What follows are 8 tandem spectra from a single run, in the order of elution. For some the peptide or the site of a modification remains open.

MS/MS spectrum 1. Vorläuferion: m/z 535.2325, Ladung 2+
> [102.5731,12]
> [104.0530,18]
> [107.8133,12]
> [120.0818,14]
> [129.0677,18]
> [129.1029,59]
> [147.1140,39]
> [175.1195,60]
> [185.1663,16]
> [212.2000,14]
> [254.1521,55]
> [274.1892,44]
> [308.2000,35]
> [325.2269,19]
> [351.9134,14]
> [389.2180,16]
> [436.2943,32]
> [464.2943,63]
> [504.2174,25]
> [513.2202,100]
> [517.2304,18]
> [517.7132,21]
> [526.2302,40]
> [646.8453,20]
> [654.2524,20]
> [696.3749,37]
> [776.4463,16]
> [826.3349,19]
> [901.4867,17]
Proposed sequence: unknown
Precursor neutral mass: 1068.450 Da

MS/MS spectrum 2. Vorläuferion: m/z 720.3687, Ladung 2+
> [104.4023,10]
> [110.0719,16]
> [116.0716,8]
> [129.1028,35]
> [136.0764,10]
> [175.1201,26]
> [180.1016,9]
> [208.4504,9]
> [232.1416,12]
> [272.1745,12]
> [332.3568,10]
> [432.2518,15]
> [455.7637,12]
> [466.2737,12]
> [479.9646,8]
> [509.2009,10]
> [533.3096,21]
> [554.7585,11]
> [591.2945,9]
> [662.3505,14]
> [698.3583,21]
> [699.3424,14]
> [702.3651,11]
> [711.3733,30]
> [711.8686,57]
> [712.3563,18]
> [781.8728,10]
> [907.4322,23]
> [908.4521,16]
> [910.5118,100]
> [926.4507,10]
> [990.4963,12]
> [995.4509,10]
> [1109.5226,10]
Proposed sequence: (pyro)-QPNGERLETTVGR
Confidence in the match: 0.95
Cleavages seen: 6 of 12
Precursor neutral mass: 1438.723 Da
Fragment annotation:
y1	175.1201
y2	232.1416
y8^2+	466.2737
b5	509.2009
y5	533.3096
y6	662.3505
precursor-H2O^2+	711.3733
b8	907.4322
b10	1109.5226

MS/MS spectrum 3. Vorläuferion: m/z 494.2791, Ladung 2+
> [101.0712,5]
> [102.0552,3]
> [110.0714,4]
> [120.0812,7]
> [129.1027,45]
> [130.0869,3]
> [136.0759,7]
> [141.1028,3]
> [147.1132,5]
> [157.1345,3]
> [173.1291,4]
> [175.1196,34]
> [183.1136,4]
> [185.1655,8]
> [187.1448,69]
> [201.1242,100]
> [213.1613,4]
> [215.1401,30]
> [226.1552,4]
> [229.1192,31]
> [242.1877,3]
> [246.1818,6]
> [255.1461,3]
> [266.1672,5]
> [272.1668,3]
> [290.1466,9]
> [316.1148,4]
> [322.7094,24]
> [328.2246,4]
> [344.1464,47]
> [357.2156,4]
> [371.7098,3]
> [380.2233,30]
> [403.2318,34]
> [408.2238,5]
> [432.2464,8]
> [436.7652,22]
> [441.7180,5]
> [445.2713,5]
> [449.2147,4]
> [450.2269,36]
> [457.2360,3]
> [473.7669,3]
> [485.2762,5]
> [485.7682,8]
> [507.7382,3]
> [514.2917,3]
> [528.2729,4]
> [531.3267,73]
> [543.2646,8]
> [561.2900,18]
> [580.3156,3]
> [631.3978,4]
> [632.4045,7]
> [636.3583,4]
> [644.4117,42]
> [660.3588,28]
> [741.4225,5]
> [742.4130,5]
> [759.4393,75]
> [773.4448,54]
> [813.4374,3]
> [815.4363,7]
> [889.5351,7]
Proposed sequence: DLDIKIDR
Confidence in the match: 0.98
Cleavages seen: 7 of 7
Precursor neutral mass: 986.544 Da
Fragment annotation:
y1	175.1196
a2	201.1242
b2	229.1192
IK internal	242.1877
y4^2+	266.1672
y2	290.1466
y5^2+	322.7094
b3	344.1464
DIK internal	357.2156
y6-NH3^2+	371.7098
y6^2+	380.2233
y3	403.2318
y7^2+	436.7652
b4	457.2360
precursor-H2O^2+	485.2762
precursor-NH3^2+	485.7682
y4	531.3267
y5	644.4117
y6-H2O	741.4225
y6-NH3	742.4130
y6	759.4393
b7	813.4374

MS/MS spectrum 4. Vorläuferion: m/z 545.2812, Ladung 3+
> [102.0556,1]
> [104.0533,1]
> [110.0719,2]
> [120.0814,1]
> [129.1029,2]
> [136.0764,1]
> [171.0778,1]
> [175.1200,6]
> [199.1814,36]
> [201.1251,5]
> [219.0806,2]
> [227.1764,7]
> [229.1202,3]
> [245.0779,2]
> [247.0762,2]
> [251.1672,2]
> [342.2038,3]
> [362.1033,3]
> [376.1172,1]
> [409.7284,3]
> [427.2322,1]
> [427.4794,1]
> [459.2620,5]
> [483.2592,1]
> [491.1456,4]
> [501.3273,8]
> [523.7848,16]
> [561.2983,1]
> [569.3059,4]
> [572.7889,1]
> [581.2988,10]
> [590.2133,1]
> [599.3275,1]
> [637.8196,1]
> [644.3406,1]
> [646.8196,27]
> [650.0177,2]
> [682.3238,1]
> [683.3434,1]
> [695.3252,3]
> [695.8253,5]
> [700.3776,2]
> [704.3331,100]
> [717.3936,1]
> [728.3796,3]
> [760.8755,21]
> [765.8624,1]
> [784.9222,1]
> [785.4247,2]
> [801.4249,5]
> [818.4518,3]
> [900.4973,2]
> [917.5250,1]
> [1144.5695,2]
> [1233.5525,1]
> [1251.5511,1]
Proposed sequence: LIDMDEVTTDAVRR
Confidence in the match: 0.90
Other candidates: LIDMDEVTSEAVRR, 0.10
The fragments do not clearly separate these candidates.
Cleavages seen: 9 of 13
Precursor neutral mass: 1632.822 Da
Fragment annotation, taking the likeliest candidate:
Imm-E	102.0556
Imm-M	104.0533
y1	175.1200
a2	199.1814
VT internal	201.1251
DM-CO internal	219.0806
b2	227.1764
ID internal	229.1202
DE internal	245.0779
DM internal	247.0762
y4^2+	251.1672
b3	342.2038
DMD internal	362.1033
MDE internal	376.1172
y7^2+	409.7284
y8^2+	459.2620
DMDE internal	491.1456
y4	501.3273
y9^2+	523.7848
y10-NH3^2+	572.7889
y10^2+	581.2988
y5-NH3	599.3275
y11-H2O^2+	637.8196
y11^2+	646.8196
y12-H2O^2+	695.3252
y12-NH3^2+	695.8253
y6-NH3	700.3776
y12^2+	704.3331
y13^2+	760.8755
y7-NH3	801.4249
y7	818.4518
y8-NH3	900.4973
y8	917.5250
y10-NH3	1144.5695

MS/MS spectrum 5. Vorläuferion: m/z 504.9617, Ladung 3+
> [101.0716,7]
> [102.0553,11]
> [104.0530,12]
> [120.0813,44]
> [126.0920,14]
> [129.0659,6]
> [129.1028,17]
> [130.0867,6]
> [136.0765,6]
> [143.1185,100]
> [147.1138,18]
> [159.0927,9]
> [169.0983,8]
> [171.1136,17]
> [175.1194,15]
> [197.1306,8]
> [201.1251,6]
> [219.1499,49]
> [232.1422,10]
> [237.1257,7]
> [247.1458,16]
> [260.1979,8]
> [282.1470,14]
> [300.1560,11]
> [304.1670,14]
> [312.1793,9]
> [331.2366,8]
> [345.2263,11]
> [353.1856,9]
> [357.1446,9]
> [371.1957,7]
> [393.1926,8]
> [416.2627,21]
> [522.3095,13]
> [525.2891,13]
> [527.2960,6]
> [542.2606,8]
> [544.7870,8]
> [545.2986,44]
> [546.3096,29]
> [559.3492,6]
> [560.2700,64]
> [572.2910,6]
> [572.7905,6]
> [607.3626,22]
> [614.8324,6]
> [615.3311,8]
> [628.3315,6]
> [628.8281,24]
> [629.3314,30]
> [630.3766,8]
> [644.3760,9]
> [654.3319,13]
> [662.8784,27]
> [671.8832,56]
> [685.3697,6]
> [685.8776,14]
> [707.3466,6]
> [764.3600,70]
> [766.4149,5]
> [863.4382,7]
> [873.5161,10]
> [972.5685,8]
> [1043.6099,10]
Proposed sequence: GIEK(ac)AVDKAVEAIK
Confidence in the match: 0.99
Cleavages seen: 11 of 13
Precursor neutral mass: 1511.863 Da
Fragment annotation:
Imm-E	102.0553
Imm-K(ac)-NH3	126.0920
y1-H2O	129.1028
y1-NH3	130.0867
a2	143.1185
y1	147.1138
b2	171.1136
y2	260.1979
b3-H2O	282.1470
b3	300.1560
b6-NH3^2+	312.1793
y3	331.2366
EK(ac)A-H2O internal	353.1856
EK(ac)A internal	371.1957
y10^2+	522.3095
b10^2+	527.2960
y5	559.3492
y11^2+	607.3626
y6	630.3766
y12-H2O^2+	662.8784
y12^2+	671.8832
y8	873.5161
y9	972.5685
y10	1043.6099

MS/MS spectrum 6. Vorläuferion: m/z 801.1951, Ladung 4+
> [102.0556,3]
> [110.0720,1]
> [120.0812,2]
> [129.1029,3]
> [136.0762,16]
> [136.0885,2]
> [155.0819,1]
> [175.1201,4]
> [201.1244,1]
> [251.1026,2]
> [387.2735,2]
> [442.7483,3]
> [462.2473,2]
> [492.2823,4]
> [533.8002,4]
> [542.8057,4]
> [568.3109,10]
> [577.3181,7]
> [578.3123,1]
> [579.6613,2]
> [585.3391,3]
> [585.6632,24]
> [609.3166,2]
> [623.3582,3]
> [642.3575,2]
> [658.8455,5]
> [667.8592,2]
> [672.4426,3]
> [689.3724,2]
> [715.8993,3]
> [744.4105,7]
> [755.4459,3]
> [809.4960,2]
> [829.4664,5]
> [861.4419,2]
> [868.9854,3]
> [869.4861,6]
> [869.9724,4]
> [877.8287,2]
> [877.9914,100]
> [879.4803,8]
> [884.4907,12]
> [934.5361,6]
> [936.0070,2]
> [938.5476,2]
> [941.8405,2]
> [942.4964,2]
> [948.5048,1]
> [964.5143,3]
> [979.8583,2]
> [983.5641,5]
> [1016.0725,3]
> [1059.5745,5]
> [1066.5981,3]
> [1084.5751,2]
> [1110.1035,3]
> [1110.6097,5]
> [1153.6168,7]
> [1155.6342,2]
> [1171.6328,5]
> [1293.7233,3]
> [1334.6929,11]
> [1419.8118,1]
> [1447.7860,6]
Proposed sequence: VRLTNGIEVTSYIPGIGHNLQEHSVVLVR selected as M+1
Confidence in the match: 0.90
Cleavages seen: 15 of 28
Precursor neutral mass: 3200.751 Da (M+1 peak)
Fragment annotation:
Imm-E	102.0556
Imm-H	110.0720
Imm-Y	136.0762
PG internal	155.0819
y1	175.1201
VT internal	201.1244
SY internal	251.1026
y3	387.2735
PGIGH internal	462.2473
y9^2+	533.8002
b11-NH3^2+	577.3181
y16^3+	585.6632
y17^3+	623.3582
b12-NH3^2+	658.8455
y6	672.4426
y12^2+	715.8993
y13^2+	744.4105
y7	809.4960
y15^2+	829.4664
y16-H2O^2+	868.9854
y16-NH3^2+	869.4861
y16^2+	877.9914
y17^2+	934.5361
y8	938.5476
y18^2+	1016.0725
y19^2+	1059.5745
y9	1066.5981
y20^2+	1110.1035
y20^2+ 13C	1110.6097
b11-NH3	1153.6168
y11	1293.7233

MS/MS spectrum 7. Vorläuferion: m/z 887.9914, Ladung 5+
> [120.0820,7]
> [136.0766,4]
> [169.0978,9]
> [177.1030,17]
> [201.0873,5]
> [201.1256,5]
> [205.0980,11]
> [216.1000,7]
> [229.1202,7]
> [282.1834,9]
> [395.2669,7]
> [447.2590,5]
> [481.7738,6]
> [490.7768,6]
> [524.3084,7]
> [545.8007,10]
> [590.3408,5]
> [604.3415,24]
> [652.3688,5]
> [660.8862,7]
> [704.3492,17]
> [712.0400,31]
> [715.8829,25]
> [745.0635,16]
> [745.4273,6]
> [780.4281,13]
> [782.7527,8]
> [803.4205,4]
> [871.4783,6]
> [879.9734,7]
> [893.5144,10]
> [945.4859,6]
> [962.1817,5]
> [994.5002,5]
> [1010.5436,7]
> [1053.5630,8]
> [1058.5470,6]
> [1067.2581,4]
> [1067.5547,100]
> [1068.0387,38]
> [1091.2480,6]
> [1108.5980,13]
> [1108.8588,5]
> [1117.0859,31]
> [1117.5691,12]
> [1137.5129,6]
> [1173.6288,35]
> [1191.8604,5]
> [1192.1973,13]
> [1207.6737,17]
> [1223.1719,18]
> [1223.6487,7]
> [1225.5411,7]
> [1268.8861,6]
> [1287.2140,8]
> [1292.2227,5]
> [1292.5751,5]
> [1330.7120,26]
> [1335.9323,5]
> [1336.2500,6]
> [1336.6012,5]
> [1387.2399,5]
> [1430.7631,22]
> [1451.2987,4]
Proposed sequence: unidentified
Precursor neutral mass: 4434.921 Da

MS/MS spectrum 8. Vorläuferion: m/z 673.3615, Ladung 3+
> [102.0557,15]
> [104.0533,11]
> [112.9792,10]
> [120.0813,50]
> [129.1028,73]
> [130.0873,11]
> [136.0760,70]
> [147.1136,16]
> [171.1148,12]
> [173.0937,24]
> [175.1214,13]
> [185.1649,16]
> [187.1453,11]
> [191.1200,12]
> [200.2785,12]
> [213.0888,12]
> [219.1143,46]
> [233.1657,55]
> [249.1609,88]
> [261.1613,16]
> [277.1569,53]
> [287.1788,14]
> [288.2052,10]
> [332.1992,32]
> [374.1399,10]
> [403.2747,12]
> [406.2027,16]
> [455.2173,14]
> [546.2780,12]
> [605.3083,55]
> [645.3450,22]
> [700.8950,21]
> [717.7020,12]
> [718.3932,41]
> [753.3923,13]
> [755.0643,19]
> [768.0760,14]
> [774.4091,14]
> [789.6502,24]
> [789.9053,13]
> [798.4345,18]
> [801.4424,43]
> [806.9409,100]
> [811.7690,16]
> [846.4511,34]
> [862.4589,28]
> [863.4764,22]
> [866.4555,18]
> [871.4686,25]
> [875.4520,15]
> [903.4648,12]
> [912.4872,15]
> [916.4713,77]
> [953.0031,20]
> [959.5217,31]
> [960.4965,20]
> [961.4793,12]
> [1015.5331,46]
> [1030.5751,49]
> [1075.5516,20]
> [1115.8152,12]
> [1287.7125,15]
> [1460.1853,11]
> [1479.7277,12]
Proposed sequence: unknown
Precursor neutral mass: 2017.063 Da

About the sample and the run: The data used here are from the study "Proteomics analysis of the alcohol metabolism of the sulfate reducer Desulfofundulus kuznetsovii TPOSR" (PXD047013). The sample was prepared from Desulfofundulus sp. TPOSR. The sample: strain: TPOSR (DSM 110707); genome: GCF_011393055.1; material: cells; treatment: lactate (20 mM) as electron donor; time: mid-exponential phase. The protein sample was treated with trypsin for digestion. Mass spectrometer Orbitrap Exploris 480, fragmentation HCD.